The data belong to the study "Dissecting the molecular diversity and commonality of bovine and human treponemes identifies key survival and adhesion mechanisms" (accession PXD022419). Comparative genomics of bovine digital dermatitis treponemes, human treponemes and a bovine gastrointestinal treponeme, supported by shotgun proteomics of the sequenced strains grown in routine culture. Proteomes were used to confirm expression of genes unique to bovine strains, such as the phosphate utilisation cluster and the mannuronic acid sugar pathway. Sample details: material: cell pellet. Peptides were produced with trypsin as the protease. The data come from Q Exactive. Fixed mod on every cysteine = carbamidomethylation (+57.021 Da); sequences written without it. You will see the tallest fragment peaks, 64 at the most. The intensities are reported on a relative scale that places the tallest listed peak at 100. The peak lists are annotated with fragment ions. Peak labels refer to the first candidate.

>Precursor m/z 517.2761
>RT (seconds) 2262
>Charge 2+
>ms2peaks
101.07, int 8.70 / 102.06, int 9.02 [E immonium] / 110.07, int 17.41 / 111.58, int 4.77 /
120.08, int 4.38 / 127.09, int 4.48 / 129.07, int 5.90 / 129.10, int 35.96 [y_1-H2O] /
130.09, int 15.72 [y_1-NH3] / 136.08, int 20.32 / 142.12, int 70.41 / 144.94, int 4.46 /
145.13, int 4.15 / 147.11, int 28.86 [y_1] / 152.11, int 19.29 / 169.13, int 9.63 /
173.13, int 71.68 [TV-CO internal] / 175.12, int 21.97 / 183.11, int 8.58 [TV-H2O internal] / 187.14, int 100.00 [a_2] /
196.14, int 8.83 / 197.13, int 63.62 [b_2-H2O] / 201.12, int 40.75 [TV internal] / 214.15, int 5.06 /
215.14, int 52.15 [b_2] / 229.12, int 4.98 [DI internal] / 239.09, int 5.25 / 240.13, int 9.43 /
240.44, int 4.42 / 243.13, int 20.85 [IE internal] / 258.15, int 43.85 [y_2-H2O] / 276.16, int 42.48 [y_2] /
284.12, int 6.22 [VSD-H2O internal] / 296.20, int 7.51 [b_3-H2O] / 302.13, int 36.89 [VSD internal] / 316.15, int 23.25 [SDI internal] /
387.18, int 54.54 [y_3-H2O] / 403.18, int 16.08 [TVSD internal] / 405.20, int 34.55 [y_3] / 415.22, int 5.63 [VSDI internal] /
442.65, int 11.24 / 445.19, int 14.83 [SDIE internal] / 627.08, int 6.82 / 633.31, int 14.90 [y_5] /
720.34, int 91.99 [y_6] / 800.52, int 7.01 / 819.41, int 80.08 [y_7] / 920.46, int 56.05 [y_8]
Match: ITVSDIEEK - 99%
Modifications: none
Elemental formula: C44H76N10O18
Precursor error: +3.6 ppm
Bonds covered: 7 of 8
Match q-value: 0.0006
Protein: Uncharacterized protein (HMPREF9195_00888, A0AA87NR89)
Location: 50-58